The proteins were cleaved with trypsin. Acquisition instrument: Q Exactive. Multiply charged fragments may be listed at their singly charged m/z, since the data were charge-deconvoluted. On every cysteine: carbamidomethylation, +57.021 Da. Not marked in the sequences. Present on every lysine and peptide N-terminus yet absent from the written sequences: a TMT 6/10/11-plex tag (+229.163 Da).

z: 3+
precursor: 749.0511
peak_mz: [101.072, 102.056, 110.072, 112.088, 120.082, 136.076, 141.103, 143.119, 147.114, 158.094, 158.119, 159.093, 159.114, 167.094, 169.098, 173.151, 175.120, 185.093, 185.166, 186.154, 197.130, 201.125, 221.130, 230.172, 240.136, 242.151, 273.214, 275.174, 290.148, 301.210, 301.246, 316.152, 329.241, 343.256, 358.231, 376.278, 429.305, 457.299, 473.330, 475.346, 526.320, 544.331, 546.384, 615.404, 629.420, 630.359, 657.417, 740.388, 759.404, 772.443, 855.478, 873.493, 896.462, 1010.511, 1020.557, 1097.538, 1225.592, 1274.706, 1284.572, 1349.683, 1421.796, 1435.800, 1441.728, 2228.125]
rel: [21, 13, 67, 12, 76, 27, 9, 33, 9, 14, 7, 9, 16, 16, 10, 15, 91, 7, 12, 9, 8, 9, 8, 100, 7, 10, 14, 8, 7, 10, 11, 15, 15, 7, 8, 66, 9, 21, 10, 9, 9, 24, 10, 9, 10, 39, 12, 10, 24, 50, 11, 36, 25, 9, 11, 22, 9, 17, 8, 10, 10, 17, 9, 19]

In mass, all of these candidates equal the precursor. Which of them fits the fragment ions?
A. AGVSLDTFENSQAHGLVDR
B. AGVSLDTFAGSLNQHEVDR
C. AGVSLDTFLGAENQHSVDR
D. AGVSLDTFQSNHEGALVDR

Best fit: D
The b and y ions that match come to 11 for A, 13 for B, 11 for C and 16 for D.

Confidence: 99%
Ion assignments: 101.07: imm(Q) | 102.06: imm(E) | 110.07: imm(H) | 112.09: imm(R-NH3) | 120.08: imm(F) | 158.09: y1-NH3 | 175.12: y1 | 201.13: SL internal | 230.17: cleaved tag | 242.15: GAL internal | 273.21: a1 | 290.15: y2 | 301.21: b1 | 316.15: SLD internal | 358.23: b2 | 429.31: a3 | 457.30: b3 | 526.32: b4-H2O | 544.33: b4 | 629.42: a5 | 630.36: y6 | 657.42: b5 | 759.40: y7 | 772.44: b6 | 855.48: b7-H2O | 873.49: b7 | 896.46: y8 | 1010.51: y9 | 1020.56: b8 | 1097.54: y10 | 1225.59: y11